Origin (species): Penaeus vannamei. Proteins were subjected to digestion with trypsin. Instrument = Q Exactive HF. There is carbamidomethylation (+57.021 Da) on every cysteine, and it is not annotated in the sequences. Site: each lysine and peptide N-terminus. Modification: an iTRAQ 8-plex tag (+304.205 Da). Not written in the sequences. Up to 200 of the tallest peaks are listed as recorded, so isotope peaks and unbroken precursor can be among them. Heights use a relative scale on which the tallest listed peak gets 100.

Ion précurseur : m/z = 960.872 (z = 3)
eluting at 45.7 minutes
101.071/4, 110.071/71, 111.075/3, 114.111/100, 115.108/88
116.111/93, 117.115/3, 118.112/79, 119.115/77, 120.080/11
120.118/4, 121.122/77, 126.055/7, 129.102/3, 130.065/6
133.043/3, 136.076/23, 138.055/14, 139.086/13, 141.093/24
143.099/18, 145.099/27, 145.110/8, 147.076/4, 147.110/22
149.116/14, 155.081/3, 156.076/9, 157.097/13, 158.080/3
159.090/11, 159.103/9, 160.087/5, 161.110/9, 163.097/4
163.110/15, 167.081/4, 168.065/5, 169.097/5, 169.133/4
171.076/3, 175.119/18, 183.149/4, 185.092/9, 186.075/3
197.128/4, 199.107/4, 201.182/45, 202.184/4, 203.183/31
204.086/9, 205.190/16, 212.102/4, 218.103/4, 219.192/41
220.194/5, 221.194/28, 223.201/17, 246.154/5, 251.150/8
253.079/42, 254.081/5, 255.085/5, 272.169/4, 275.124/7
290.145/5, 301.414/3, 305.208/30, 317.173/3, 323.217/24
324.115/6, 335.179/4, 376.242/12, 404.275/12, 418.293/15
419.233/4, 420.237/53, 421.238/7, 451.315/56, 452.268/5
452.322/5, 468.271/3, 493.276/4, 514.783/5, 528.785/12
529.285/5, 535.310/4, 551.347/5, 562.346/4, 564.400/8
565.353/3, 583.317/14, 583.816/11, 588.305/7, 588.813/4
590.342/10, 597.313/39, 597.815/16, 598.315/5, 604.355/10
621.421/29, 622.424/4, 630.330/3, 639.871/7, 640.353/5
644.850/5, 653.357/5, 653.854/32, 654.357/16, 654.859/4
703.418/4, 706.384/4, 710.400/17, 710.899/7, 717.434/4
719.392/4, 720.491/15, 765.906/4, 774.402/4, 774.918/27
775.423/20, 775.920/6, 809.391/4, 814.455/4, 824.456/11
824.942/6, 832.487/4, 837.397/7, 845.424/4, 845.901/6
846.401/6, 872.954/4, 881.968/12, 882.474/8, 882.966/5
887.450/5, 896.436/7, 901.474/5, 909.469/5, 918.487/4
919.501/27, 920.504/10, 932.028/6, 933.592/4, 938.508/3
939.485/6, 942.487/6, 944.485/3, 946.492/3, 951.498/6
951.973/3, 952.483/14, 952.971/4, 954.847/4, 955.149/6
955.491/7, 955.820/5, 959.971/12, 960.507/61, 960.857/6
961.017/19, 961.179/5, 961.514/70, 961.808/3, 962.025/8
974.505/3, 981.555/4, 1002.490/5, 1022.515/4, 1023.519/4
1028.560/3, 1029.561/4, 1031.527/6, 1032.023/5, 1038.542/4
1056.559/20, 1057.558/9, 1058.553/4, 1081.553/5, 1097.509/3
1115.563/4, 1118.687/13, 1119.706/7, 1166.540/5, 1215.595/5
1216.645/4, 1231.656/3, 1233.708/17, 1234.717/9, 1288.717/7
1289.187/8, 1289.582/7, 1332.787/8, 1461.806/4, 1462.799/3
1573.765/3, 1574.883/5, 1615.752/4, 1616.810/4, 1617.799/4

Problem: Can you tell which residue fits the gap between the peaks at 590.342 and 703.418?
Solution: The difference is 113.076, which corresponds to leucine or isoleucine (L/I), residue mass 113.084.

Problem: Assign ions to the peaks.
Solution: 451.315 (y1 +K); 564.400 (y2 +L); 621.421 (y3 +G); 720.491 (y4 +V); 933.592 (y6 +NV); 1118.687 (y8 +GQ); 1233.708 (y9 +N(deam)); 1332.787 (y10 +V); 1461.806 (y11 +E); 1574.883 (y12 +L); 981.555 (y15 2+ +HHL); 420.237 (b1 +N(deam)); 590.342 (b3 +GL); 703.418 (b4 +L); 919.501 (b6 +TD); 1056.559 (b7 +H); 528.785 (b7 2+); 597.313 (b8 2+ +H); 653.854 (b9 2+ +L); 710.400 (b10 2+ +L); 774.918 (b11 2+ +E); 824.456 (b12 2+ +V); 881.968 (b13 2+ +N(deam)); 974.505 (b15 2+ +GQ); 1031.527 (b16 2+ +N); 1038.542 (b7-H2O); 588.305 (b8-H2O 2+); 644.850 (b9-H2O 2+); 765.906 (b11-H2O 2+); 872.954 (b13-H2O 2+); 901.474 (b14-H2O 2+); 1022.515 (b16-H2O 2+); 562.346 (a3); 1028.560 (a7); 493.276 (int(HLLE)); 101.071 (imm. Q); 110.071 (imm. H); 114.111 (tag reporter); 115.108 (tag reporter); 116.111 (tag reporter); 117.115 (tag reporter); 118.112 (tag reporter); 119.115 (tag reporter); 120.118 (tag reporter); 121.122 (tag reporter); 111.075 (imm. H M+1); 421.238 (b1 M+1); 452.322 (y1 M+1); 529.285 (b7 2+ M+1); 597.815 (b8 2+ M+1); 598.315 (b8 2+ M+2); 622.424 (y3 M+1); 654.357 (b9 2+ M+1); 654.859 (b9 2+ M+2); 710.899 (b10 2+ M+1); 775.423 (b11 2+ M+1); 775.920 (b11 2+ M+2); 882.474 (b13 2+ M+1); 920.504 (b6 M+1); 1029.561 (a7 M+1); 1032.023 (b16 2+ M+1); 1057.558 (b7 M+1); 1058.553 (b7 M+2); 1234.717 (y9 M+1); 1462.799 (y11 M+1)

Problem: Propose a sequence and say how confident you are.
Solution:
#1 N(deam)GLLTDHHLLEVN(deam)GQNVVGLK, 99%

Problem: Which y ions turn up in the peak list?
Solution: y1, y2, y3, y4, y6, y8, y9, y10, y11, y12 and y15.

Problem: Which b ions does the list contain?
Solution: b1, b3, b4, b6, b7, b8, b9, b10, b11, b12, b13, b15 and b16.

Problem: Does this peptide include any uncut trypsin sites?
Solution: None were missed.